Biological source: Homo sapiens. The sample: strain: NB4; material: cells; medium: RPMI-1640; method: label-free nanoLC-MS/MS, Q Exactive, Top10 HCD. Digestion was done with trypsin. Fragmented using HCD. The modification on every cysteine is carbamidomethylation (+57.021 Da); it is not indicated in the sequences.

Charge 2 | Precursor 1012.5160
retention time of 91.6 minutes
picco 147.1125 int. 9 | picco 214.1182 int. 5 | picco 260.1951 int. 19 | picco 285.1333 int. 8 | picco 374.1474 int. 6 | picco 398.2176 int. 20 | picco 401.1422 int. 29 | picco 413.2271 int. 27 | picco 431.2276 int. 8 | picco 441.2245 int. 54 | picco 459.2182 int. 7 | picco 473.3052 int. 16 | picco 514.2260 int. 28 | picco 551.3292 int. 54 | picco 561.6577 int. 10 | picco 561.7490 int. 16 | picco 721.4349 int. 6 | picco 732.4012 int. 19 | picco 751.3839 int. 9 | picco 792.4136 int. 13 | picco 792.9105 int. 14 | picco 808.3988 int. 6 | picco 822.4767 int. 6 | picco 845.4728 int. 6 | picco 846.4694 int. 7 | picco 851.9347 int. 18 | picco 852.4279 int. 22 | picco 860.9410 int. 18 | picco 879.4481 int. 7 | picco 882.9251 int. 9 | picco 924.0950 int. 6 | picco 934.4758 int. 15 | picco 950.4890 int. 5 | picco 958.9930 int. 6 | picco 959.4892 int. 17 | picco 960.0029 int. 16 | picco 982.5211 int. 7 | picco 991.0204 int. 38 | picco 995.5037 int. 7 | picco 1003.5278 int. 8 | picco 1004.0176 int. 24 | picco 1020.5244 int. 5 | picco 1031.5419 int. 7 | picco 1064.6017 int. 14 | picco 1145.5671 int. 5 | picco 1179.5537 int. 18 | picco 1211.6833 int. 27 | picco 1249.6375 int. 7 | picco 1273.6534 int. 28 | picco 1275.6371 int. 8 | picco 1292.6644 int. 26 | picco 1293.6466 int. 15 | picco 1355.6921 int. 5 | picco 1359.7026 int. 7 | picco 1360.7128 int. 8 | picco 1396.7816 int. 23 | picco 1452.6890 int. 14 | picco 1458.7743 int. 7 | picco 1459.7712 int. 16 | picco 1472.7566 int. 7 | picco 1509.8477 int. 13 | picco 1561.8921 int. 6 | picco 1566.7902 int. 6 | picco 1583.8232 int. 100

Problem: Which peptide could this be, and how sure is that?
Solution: [Carbamyl]-IFHPNVGANGEICVNVLK
P(correct): 90%

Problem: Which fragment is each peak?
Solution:
* 147.1125 = y1+
* 260.1951 = y2+
* 473.3052 = y4+
* 732.4012 = y6+
* 1031.5419 = y9+
* 1273.6534 = y12+
* 1583.8232 = y15+
* 792.4136 = y15++
* 860.9410 = y16++
* 934.4758 = y17++
* 441.2245 = b3+
* 751.3839 = b6+
* 808.3988 = b7+
* 879.4481 = b8+
* 1179.5537 = b11+
* 1452.6890 = b13+
* 882.9251 = b16++
* 1355.6921 = y13-NH3+
* 1566.7902 = y15-NH3+
* 851.9347 = y16-H2O++
* 852.4279 = y16-NH3++
* 413.2271 = a3+
* 1003.5278 = parent-H2O++
* 1004.0176 = parent-NH3++
* 214.1182 = internal NV
* 285.1333 = internal FH
* 374.1474 = internal CVN
* 792.9105 = y15++ isotope